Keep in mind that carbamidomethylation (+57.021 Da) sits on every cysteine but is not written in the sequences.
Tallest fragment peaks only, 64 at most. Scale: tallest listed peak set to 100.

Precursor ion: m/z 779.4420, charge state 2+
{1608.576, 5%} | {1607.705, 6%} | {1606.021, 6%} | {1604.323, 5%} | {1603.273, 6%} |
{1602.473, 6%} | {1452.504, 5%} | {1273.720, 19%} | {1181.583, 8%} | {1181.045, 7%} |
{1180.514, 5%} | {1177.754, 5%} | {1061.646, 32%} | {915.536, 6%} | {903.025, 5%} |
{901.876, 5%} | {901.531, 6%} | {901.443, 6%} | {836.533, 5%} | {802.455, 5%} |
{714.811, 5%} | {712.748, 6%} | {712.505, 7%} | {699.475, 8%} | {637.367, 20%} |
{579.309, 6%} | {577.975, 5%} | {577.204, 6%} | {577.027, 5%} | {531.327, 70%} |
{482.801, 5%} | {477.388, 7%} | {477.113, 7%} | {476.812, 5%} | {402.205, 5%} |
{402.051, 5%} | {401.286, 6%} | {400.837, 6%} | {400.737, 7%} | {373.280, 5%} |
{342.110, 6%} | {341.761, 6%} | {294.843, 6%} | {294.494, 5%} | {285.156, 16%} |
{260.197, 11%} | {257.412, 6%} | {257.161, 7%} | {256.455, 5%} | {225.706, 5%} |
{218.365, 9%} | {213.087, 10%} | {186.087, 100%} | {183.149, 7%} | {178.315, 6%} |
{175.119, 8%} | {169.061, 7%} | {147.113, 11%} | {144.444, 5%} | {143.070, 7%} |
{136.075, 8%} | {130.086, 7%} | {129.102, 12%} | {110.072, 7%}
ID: ANVPDPGAHGVGILLK
P(correct): 0.99
Lower-ranked matches: nothing close
Modified residues: none
Monoisotopic mass: 1556.8675 Da
Intensity explained: 56%
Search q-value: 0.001
Protein's organism: Phaffia rhodozyma
Annotated peaks:
110.072	H immonium
129.102	y1-H2O
130.086	y1-NH3
147.113	y1
169.061	b2-NH3
186.087	b2
213.087	int(PD)
257.161	a3
260.197	y2
285.156	b3
373.280	y3
482.801	y10 2+
531.327	y11 2+
637.367	y13 2+
699.475	y7
836.533	y8
1061.646	y11
1273.720	y13

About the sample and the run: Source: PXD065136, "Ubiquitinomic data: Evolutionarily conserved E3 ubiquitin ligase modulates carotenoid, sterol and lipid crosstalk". The biological source of the sample is Phaffia rhodozyma. Sample details: strain: CBS 6938; material: cells; time: 12 h culture; extract: K-ε-GG ubiquitin remnant peptide enrichment. The digest was prepared with trypsin. Run on Q Exactive HF-X, fragmented with HCD.